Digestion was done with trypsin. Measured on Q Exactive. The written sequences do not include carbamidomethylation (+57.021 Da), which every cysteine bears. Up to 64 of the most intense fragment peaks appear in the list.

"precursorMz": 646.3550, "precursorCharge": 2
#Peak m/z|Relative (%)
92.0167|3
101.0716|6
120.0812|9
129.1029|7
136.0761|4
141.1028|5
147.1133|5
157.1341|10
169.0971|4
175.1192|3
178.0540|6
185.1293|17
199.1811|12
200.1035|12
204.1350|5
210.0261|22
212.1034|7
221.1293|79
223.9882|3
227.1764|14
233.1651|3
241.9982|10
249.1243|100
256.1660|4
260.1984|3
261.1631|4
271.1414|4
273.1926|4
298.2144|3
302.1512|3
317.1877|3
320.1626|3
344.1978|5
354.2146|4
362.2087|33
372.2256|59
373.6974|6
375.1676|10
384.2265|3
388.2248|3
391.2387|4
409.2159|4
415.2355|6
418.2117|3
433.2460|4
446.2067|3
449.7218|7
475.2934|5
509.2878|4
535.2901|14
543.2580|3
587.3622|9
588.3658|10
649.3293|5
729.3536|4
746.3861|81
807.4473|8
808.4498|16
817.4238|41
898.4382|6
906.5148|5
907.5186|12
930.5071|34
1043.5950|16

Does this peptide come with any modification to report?
Negative.

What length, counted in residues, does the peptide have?
12 residues in total.

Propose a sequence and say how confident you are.
TFILAPNYPAGK
Chance of being right: 0.99
Competing matches: none close

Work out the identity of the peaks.
120.0812 = F immonium, 129.1029 = y1-H2O, 136.0761 = Y immonium, 141.1028 = int AP-CO, 147.1133 = y1, 169.0971 = int AP, 199.1811 = int IL-CO, 204.1350 = y2, 212.1034 = int PN, 221.1293 = a2, 227.1764 = int IL, 233.1651 = int FI-CO, 249.1243 = b2, 261.1631 = int FI, 298.2144 = int ILA, 344.1978 = b3-H2O, 354.2146 = y4-H2O, 362.2087 = b3, 372.2256 = y4, 373.6974 = y7^2+, 375.1676 = int PNY, 409.2159 = y8^2+, 446.2067 = int APNY, 475.2934 = b4, 535.2901 = y5, 543.2580 = int PNYPA, 649.3293 = y6, 729.3536 = y7-NH3, 746.3861 = y7, 817.4238 = y8, 930.5071 = y9, 1043.5950 = y10
Likely co-fragmented peptide: LAAQVGYPVMLK (2+), giving 185.1293 = b2, 256.1660 = b3, 260.1984 = y2, 384.2265 = b4, 391.2387 = y3, 587.3622 = y5, 807.4473 = y7, 906.5148 = y8